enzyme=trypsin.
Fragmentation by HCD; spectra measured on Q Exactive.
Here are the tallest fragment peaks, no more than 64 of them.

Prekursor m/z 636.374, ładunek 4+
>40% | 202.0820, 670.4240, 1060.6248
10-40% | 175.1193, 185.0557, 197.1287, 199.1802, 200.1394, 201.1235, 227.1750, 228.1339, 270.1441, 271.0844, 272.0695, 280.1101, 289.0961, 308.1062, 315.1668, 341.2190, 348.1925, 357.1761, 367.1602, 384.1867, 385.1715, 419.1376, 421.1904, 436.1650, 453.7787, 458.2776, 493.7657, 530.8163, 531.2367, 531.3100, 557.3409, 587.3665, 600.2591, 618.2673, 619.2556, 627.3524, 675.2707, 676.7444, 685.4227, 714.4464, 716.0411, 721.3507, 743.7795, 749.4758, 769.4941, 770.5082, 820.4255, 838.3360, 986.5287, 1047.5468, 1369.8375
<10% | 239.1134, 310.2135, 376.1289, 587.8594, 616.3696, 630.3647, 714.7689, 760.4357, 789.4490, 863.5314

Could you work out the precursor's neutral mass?
Mass (neutral) 2541.467 Da, computed as (m/z − 1.00728) × 4.

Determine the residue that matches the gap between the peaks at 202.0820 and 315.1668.
The residue mass of leucine or isoleucine (L/I) is 113.0841, which matches the gap of 113.0848.

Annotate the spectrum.
y1: 175.1193
b2-NH3: 185.0557
internal PV: 197.1287
internal NL-CO: 200.1394
internal LS: 201.1235
b2: 202.0820
internal NL: 228.1339
internal PVL: 310.2135
b3: 315.1668
b4-H2O: 384.1867
b4-NH3: 385.1715
y8++: 453.7787
y4: 458.2776
y10++: 530.8163
y5: 557.3409
y11++: 587.3665
b12-NH3++: 627.3524
y6: 670.4240
y19+++: 676.7444
y13++: 685.4227
y20+++: 714.4464
y14++: 749.4758
y7: 769.4941
y10: 1060.6248
y13: 1369.8375

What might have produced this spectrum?
SNLSIGFVNIKPVLPGHVLVSPVR
Posterior probability: 99%

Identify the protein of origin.
bis(5'-adenosyl)-triphosphatase (NEMVEDRAFT_v1g175004, A7SWA8), residues 24 to 47.

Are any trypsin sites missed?
It has none.

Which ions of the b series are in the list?
b2 and b3.